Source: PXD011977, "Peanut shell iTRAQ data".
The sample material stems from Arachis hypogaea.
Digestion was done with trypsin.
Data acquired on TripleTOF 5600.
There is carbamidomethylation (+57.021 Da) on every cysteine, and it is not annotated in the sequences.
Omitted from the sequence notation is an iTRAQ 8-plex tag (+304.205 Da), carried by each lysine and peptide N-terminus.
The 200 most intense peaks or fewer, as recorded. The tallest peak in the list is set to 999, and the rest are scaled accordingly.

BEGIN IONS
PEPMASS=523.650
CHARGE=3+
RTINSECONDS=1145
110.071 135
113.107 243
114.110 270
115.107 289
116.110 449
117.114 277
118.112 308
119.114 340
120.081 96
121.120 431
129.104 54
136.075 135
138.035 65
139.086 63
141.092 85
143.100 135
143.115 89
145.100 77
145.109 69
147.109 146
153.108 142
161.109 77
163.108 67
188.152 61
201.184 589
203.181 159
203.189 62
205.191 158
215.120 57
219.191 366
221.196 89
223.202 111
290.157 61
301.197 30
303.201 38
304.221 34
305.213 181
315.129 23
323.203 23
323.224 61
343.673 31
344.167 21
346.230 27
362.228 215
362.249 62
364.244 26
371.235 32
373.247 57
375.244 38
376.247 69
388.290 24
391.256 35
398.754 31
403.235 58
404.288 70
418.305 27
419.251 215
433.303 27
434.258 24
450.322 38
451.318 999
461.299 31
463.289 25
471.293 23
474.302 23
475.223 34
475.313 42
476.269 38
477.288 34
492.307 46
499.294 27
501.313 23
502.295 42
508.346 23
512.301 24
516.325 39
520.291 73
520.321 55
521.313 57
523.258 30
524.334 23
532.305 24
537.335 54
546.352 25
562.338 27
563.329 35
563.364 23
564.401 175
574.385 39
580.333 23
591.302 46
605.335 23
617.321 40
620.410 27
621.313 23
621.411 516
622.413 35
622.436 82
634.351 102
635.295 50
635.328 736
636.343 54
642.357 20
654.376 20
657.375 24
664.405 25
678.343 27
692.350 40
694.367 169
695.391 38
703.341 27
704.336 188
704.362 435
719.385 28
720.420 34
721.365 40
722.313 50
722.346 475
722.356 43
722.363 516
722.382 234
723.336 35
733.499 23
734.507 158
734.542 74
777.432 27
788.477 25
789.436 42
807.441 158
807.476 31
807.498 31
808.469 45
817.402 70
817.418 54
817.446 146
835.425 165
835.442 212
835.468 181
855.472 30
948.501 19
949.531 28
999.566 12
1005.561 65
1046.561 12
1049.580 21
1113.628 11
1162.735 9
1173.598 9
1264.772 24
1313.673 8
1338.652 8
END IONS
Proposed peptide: GGTDSIIGLK (99%)
Mods: only the fixed ones; Formula: C55[13C]14H121N17[15N]2O21; Monoisotopic mass: 1567.9395 Da; Bond coverage: 7 of 9
What each peak is: 113.107 reporter, 114.110 reporter, 115.107 reporter, 116.110 reporter, 117.114 reporter, 118.112 reporter, 119.114 reporter, 121.120 reporter, 305.213 tag ion, 362.228 b1, 391.256 a2, 419.251 b2, 433.303 y1-H2O, 451.318 y1, 492.307 a3, 502.295 b3-H2O, 516.325 y7-H2O^2, 564.401 y2, 617.321 b4-H2O, 635.328 b4, 694.367 a5, 704.362 b5-H2O, 722.363 b5, 734.507 y4, 817.446 b6-H2O, 835.442 b6, 1005.561 b8